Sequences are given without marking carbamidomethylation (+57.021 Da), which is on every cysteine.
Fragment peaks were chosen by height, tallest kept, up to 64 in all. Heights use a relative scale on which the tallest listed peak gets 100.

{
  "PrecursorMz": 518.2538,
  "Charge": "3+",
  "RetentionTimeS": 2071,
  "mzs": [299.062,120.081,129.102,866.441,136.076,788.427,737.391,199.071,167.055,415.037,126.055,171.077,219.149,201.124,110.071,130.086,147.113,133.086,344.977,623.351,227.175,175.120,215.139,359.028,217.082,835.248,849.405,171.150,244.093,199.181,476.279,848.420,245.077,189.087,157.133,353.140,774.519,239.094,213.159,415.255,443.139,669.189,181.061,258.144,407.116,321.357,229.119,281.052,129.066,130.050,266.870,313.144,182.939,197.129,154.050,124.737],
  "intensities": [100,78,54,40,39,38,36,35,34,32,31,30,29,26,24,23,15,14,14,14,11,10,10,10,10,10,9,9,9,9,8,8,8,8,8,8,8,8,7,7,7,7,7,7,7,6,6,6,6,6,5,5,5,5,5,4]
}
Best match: ESEDLLENFSNKK (prob. 99%)
Chemical formula: C66H105N17O26
Calculated monoisotopic mass: 1551.7417 Da
Matched intensity: 35%
Backbone bonds with an ion: 6 of 12
Protein match: Sensor histidine kinase FlgS (flgS, O25026)
Order not shown by the fragments: E1-S2, E3-L6, S10-K12
Identified fragments: imm. F (120.081), y1-H2O (129.102), y1-NH3 (130.086), y1 (147.113), a2 (189.087), b2-H2O (199.071), b2 (217.082), b4-H2O (443.139), y4 (476.279), y5 (623.351), y6 (737.391), y7-H2O (848.420), y7-NH3 (849.405), y7 (866.441)

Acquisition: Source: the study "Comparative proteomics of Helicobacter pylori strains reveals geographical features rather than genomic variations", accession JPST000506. Recorded for this sample: organism: Helicobacter pylori. Enzyme used for proteolysis: trypsin.